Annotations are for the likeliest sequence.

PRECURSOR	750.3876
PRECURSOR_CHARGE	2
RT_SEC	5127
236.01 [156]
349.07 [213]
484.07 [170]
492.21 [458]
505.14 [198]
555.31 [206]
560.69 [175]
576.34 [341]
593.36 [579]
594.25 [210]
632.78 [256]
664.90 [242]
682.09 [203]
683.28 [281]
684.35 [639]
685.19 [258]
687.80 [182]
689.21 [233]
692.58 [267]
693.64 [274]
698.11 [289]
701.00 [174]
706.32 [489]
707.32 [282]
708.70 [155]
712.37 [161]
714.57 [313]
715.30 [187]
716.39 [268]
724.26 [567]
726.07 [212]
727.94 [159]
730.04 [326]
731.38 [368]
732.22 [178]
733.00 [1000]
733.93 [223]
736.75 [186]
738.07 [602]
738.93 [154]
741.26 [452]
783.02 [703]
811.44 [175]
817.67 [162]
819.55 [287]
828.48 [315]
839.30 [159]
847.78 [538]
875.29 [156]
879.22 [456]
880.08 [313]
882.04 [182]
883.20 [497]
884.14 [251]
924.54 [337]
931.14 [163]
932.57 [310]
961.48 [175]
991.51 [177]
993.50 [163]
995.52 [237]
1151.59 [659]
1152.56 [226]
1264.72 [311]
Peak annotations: y2 = 236.01, y3 = 349.07, y5 = 505.14, y6 = 576.34, y7 = 689.21, y8 = 817.67, b6 = 683.28, b7 = 811.44, b8 = 924.54, b9 = 995.52, b11 = 1151.59, b12 = 1264.72, p-H2O^2 = 741.26, b11 M+1 = 1152.56
Sequence: DLFHAVQIAGVLGC(cam), probability 0.99
Modified residues: carbamidomethylation on C14
Theoretical neutral mass: 1498.7602 Da
Precursor mass error: +0.3 ppm
Bonds covered: 6 of 13
Peptide ends: one end was not made by the enzyme

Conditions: Proteins were cut into peptides with trypsin. The spectra were recorded with CID fragmentation. MS2 resolution: low (0.5 m/z tolerance).